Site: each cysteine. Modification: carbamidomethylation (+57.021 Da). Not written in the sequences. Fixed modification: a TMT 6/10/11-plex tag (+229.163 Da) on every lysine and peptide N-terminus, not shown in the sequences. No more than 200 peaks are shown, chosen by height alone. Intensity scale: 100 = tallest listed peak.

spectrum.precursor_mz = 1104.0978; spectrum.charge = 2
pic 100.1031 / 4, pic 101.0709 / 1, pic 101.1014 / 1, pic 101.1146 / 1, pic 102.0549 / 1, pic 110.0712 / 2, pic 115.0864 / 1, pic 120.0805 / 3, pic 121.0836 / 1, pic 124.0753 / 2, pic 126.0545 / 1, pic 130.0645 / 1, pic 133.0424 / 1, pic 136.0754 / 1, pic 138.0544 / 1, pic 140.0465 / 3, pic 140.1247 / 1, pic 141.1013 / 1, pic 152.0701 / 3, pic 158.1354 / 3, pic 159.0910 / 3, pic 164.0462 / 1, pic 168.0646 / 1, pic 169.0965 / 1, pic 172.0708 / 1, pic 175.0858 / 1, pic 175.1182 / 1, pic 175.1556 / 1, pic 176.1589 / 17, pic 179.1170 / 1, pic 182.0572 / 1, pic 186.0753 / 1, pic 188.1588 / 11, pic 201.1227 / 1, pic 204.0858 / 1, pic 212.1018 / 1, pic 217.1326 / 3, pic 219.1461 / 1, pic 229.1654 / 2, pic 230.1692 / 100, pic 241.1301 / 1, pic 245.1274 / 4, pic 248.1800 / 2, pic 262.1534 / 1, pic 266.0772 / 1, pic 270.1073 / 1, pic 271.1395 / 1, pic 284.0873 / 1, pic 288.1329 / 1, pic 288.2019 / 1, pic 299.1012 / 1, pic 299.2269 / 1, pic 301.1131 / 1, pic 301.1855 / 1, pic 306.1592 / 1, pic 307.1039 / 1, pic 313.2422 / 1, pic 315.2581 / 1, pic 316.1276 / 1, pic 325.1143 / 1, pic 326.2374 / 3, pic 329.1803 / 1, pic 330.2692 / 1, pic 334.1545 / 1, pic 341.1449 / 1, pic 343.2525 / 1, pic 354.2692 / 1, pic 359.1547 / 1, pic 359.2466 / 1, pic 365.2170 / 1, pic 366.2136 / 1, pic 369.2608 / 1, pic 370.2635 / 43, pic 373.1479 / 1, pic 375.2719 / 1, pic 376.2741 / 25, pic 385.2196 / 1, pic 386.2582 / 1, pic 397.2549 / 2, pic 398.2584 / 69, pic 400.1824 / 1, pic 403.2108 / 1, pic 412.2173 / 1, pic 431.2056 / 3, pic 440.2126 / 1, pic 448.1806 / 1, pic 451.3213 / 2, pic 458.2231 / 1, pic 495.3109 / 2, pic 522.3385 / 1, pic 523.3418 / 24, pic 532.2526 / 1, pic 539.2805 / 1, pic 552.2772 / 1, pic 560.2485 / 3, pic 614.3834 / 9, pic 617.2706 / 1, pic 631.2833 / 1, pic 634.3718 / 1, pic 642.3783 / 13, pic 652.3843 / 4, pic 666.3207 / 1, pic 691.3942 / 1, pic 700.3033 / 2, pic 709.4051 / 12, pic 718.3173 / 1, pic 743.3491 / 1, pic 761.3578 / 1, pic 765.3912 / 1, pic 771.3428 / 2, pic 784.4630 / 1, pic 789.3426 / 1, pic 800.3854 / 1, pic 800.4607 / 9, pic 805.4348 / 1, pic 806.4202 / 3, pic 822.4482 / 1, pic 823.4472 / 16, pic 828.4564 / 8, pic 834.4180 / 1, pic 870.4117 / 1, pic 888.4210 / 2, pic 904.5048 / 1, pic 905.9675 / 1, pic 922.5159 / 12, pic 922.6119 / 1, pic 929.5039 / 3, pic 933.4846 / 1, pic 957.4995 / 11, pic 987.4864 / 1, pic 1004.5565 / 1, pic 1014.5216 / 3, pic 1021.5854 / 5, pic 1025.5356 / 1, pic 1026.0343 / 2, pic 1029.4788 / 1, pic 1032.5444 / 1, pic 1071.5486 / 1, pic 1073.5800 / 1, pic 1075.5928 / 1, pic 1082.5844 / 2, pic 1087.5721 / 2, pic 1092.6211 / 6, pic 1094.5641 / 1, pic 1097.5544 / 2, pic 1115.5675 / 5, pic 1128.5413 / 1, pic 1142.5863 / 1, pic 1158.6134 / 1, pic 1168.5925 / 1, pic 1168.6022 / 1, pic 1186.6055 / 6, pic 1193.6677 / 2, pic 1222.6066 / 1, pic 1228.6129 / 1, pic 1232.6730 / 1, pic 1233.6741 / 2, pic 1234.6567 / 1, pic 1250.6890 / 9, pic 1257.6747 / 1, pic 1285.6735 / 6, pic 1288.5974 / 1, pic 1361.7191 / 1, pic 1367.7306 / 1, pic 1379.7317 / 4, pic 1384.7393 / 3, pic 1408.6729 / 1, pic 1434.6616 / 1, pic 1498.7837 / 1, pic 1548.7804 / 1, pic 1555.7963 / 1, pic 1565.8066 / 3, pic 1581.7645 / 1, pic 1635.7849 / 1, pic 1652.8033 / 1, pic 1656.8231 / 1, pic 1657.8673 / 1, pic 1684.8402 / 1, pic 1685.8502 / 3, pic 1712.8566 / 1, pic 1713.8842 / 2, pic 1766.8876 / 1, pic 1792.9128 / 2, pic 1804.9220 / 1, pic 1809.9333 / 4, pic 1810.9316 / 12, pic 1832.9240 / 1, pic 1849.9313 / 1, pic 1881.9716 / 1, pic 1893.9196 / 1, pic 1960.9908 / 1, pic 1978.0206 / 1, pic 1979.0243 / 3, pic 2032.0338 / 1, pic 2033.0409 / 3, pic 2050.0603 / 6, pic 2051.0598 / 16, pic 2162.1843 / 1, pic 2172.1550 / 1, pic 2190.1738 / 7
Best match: PAPFWEGTAVVNGEFK (0.99)
Modifications: only the fixed ones; Precursor error: -0.8 ppm; Intensity explained: 72%; Bonds covered: 14 of 15; From protein: thioredoxin-dependent peroxiredoxin (NEMVEDRAFT_v1g188090, A7SC77); Position in protein: 59-74
Annotation:
m/z 376.2741: y1
m/z 523.3418: y2
m/z 652.3843: y3
m/z 709.4051: y4
m/z 823.4472: y5
m/z 922.5159: y6
m/z 1021.5854: y7
m/z 1092.6211: y8
m/z 1193.6677: y9
m/z 1250.6890: y10
m/z 1379.7317: y11
m/z 1565.8066: y12
m/z 1809.9333: y14
m/z 398.2584: b2
m/z 495.3109: b3
m/z 642.3783: b4
m/z 828.4564: b5
m/z 957.4995: b6
m/z 1014.5216: b7
m/z 1115.5675: b8
m/z 1186.6055: b9
m/z 1285.6735: b10
m/z 1384.7393: b11
m/z 1498.7837: b12
m/z 1555.7963: b13
m/z 1684.8402: b14
m/z 359.2466: y1-NH3
m/z 634.3718: y3-H2O
m/z 691.3942: y4-H2O
m/z 805.4348: y5-H2O
m/z 806.4202: y5-NH3
m/z 904.5048: y6-H2O
m/z 1004.5565: y7-NH3
m/z 1075.5928: y8-NH3
m/z 1232.6730: y10-H2O
m/z 1361.7191: y11-H2O
m/z 1548.7804: y12-NH3
m/z 1792.9128: y14-NH3
m/z 1097.5544: b8-H2O
m/z 1168.6022: b9-H2O
m/z 299.2269: a1
m/z 370.2635: a2
m/z 614.3834: a4
m/z 800.4607: a5
m/z 929.5039: a6
m/z 1087.5721: a8
m/z 1158.6134: a9
m/z 1257.6747: a10
m/z 141.1013: int AP-CO
m/z 169.0965: int AP
m/z 172.0708: int NG
m/z 217.1326: int PF-CO
m/z 245.1274: int PF
m/z 271.1395: int VNG
m/z 288.1329: int WE-CO
m/z 301.1131: int NGE
m/z 306.1592: int FW-CO
m/z 316.1276: int WE
m/z 329.1803: int GTAV
m/z 334.1545: int FW
m/z 359.1547: int EGTA
m/z 373.1479: int WEG
m/z 400.1824: int VNGE
m/z 431.2056: int PFW
m/z 448.1806: int NGEF
m/z 560.2485: int PFWE
m/z 617.2706: int PFWEG
m/z 718.3173: int PFWEGT
m/z 102.0549: imm E
m/z 120.0805: imm F
m/z 159.0910: imm W
m/z 230.1692: whole tag
m/z 121.0836: imm F M+1

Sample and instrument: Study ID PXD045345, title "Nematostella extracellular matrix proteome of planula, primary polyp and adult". Biological source: Nematostella vectensis. Sample details: material: decellularized mesoglea (extracellular matrix). Protein cleavage by trypsin. Data acquired on Q Exactive.